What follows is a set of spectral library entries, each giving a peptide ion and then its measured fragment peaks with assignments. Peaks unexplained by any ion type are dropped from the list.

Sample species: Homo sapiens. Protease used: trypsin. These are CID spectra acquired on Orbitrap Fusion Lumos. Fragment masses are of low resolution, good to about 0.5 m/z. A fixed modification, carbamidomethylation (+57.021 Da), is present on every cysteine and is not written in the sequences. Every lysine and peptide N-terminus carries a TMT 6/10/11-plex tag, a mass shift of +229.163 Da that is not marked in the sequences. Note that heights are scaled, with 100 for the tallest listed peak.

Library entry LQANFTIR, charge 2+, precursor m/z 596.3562
175.10 12 y1
271.22 8 y2-17
288.19 9 y2
315.23 17 a1
343.19 34 b1
389.18 13 y3
390.15 4 y3+i
471.31 31 b2
514.33 4 a3
536.31 8 y4
542.29 20 b3
543.16 4 b3+i
587.51 100 prec-18(2+)
633.35 5 y5-17
650.30 14 y5
656.40 35 b4
721.41 32 y6
775.43 8 a5
803.49 54 b5
804.45 10 b5+i
831.45 8 y7-18
849.47 88 y7
850.53 5 y7+i
886.52 27 b6-18
904.50 67 b6
989.65 8 a7
999.55 19 b7-18
1017.59 43 b7
Estimated probability: 99%

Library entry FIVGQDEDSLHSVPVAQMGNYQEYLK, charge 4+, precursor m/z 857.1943
376.26 61 y1
489.37 49 y2
634.43 6 y3-18
652.48 46 y3
653.43 9 y3+i
763.48 9 y4-18
781.52 44 y4
782.63 8 y4+i
820.01 64 b13-18(2+)
829.01 100 b13(2+)
836.84 13 y12(2+)
885.48 19 y13(2+)
909.61 39 y5
910.58 7 y5+i
927.03 72 b15(2+)
962.66 41 b16(2+)
1017.64 64 b17-18(2+) or y25(3+)
1026.59 76 b17(2+)
1072.60 8 y6
1092.19 50 b18(2+)
1120.62 22 b19(2+)
1177.76 34 b20(2+)
1259.27 46 b21(2+)
1387.79 7 b23(2+)
Estimated probability: 99%

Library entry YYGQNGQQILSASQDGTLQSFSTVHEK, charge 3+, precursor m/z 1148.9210
376.23 27 y1
393.22 16 b1
505.27 23 y2
506.26 10 y2+i
556.24 22 b2
557.28 10 b2+i
613.29 13 b3
642.41 100 y3
643.37 33 y3+i
741.52 58 y4
742.46 26 y4+i
782.10 75 y12(2+)
839.52 16 y13(2+)
842.52 24 y5
843.52 15 y5+i
855.46 22 b5
856.52 13 b5+i
912.57 19 b6 or y6-17
929.48 63 y6
930.56 32 y6+i
947.48 42 y15(2+)
982.75 17 y16(2+)
1026.30 28 y17(2+)
1040.54 32 b7
1041.53 24 b7+i
1076.62 28 y7
1077.56 29 b18(2+)
1082.79 11 y18(2+)
1163.62 51 y8
1168.54 37 b8
1169.50 32 b8+i
1274.64 26 y9-17
1275.65 13 y9-17+i
1281.58 75 b9
1282.70 63 b9+i
1291.65 29 y9
1394.74 69 b10
1404.76 20 y10
1481.79 23 b11
1526.98 12 y26(2+)
1534.83 23 b12-18
1552.81 35 b12
1562.84 21 y12
1563.79 21 y12+i
1677.84 11 y13
1882.85 21 b15
1892.90 15 y15
1893.86 15 y15+i
Estimated probability: 99%